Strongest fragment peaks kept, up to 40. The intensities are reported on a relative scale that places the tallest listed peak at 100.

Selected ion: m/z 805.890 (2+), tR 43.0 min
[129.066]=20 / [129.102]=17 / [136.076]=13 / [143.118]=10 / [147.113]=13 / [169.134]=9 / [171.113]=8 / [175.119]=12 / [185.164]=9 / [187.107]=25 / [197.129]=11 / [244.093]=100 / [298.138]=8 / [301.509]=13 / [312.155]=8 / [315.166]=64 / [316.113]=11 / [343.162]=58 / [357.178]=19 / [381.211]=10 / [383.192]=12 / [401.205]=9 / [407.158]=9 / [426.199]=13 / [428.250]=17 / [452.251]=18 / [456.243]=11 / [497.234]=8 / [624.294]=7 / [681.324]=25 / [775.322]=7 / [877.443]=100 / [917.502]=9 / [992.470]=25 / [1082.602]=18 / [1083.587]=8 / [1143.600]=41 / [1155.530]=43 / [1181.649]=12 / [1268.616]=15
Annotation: 877.443 [y9], 244.093 [b3], 315.166 [a4], 343.162 [b4], 1155.530 [y11], 681.324 [y7], 992.470 [y10], 129.066 [b2], 452.251 [y4], 129.102 [y1-H2O], 428.250 [a5], 1268.616 [y12], 147.113 [y1], 426.199 [internal PVGGD], 136.076 [imm. Y], 197.129 [internal PV], 456.243 [b5], 381.211 [y3], 407.158 [internal GDAY], 169.134 [internal PV-CO], 312.155 [internal DPV], 497.234 [internal PVGGDA], 624.294 [y6]
Rank 1: GADVIYDPVGGDAYAK [99%]
Modifications: none | Formula: C72H107N17O25 | Calculated mass: 1609.7624 Da | Intensity explained: 73% | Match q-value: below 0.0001 | Source protein: NADPH:quinone oxidoreductase family protein (OGH68_34455, A0ABY6IIS2) | Residues: 201-216 | Organism: Streptomyces peucetius | Neutral mass: 1609.765 Da

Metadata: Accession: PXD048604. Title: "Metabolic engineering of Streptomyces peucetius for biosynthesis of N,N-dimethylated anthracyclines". Sample organism: Streptomyces peucetius subsp. caesius. Proteins were cut into peptides with trypsin. Fragmentation: HCD; instrument: Q Exactive HF.